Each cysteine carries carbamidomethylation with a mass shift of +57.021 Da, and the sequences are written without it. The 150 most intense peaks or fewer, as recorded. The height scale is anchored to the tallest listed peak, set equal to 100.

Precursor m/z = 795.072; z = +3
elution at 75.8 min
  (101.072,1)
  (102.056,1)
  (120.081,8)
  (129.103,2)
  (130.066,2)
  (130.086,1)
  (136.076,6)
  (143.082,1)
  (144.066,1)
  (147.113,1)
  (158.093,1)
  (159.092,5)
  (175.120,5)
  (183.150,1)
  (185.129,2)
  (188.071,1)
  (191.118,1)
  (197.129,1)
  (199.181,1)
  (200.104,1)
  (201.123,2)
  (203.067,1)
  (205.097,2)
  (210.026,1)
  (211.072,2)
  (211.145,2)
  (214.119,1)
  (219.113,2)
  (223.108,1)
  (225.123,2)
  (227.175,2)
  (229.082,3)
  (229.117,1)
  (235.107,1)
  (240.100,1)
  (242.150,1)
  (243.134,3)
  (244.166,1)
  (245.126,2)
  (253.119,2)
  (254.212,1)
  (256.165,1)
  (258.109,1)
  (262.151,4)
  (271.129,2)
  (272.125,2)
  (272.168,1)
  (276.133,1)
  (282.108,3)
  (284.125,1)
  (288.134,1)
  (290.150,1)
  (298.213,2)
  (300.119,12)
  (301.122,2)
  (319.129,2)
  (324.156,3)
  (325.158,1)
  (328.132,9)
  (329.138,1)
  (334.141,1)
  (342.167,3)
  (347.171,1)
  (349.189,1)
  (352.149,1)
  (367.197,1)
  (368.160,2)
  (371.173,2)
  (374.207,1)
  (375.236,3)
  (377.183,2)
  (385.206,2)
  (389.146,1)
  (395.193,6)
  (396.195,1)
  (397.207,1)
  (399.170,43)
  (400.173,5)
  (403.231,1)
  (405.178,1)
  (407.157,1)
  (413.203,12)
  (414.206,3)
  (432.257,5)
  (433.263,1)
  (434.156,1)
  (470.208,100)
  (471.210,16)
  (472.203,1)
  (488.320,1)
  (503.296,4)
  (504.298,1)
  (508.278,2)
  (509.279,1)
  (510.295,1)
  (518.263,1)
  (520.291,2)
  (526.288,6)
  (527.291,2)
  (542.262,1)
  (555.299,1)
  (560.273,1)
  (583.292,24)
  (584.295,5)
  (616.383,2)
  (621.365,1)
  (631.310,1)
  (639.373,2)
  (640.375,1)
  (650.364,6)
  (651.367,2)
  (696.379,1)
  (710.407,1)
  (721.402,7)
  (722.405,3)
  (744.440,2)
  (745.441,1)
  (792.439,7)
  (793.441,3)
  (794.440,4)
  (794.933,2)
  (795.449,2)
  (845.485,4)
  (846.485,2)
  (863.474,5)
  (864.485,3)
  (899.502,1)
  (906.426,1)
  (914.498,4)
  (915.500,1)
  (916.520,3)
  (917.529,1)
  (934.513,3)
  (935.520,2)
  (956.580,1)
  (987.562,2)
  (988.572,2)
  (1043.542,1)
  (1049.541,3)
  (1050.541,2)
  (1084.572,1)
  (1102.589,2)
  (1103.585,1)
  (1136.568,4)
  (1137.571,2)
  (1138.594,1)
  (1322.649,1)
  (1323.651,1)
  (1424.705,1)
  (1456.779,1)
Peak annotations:
300.119,b3
413.203,b4
120.081,Imm-F
792.439,y8
721.402,y7
526.288,b5
650.364,y6
136.076,Imm-Y
395.193,b4-18
863.474,y9
175.120,y1
159.092,Imm-W
432.257,y4
1136.568,y12
262.151,y2
503.296,y5
934.513,y10
229.082,b2
722.405,y7 isotope
414.206,b4 isotope
282.108,b3-18
375.236,y3
793.441,y8 isotope
1049.541,y11
864.485,y9 isotope
1137.571,y12 isotope
639.373,b6
508.278,b5-18
527.291,b5 isotope
651.367,y6 isotope
245.126,y2-17
935.520,y10 isotope
272.125,a3
1050.541,y11 isotope
385.206,a4
211.072,b2-18
298.213,int. ALL
301.122,b3 isotope
396.195,b4-18 isotope
1322.649,y13
560.273,y12-17^2+
433.263,y4 isotope
1323.651,y13 isotope
710.407,b7
621.365,b6-18
158.093,y1-17
102.056,Imm-E
276.133,int. FAG
347.171,int. AFAG
1043.542,b10-18
290.150,int. AAF
504.298,y5 isotope
334.141,int. SYT-18
389.146,int. WSD
144.066,a1
352.149,int. SYT
258.109,int. DAA
640.375,b6 isotope
214.119,int. AAA
509.279,b5-18 isotope
242.150,int. GAL
Top candidate: [Acetyl]-EGALLLASYTWSDAAAAFAGLSR - near certain
PTMs: acetylation on the N-terminus
Explained intensity: 36%
Backbone bonds with an ion: 19 of 22
Protein match: L-amino-acid oxidase (IL4I1, Q96RQ9)
Neutral mass: 2382.194 Da

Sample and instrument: The origin of the sample is Homo sapiens. Experimental condition: material: ejaculated spermatozoa. The proteins were cleaved with trypsin. Fragmentation was carried out by HCD.